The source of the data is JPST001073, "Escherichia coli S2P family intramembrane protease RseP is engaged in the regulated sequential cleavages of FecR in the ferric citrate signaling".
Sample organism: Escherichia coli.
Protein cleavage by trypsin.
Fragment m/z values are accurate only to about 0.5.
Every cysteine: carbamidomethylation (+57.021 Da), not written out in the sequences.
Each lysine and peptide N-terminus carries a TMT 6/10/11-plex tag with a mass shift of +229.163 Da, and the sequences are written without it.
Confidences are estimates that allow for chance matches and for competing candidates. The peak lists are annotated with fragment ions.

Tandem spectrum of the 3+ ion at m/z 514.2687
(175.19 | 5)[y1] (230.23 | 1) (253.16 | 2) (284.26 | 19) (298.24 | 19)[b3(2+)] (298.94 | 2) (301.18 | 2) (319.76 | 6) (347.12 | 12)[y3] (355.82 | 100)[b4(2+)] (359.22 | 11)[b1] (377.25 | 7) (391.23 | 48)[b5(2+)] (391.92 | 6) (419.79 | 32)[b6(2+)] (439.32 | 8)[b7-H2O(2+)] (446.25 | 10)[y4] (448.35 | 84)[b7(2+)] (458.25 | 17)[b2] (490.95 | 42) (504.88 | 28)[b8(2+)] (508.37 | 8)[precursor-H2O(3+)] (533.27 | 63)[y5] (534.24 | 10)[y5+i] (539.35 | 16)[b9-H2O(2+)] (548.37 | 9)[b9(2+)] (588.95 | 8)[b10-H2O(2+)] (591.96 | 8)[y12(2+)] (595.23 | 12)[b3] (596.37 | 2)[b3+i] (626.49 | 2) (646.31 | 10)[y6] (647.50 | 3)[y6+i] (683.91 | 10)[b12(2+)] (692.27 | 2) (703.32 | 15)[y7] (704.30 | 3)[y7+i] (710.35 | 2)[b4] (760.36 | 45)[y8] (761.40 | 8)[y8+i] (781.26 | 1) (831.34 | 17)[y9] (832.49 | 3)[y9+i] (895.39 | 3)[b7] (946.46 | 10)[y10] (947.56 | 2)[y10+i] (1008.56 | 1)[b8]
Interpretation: EVHDAGGISVGDR
Match confidence: 0.99
Not ruled out: none found
Calculated mass: 1539.7844 Da; Precursor mass error: -0.1 ppm; Protein match: Peptidoglycan D,D-transpeptidase FtsI (ftsI, P0AD69); Species: Escherichia coli; Observed mass: 1539.784 Da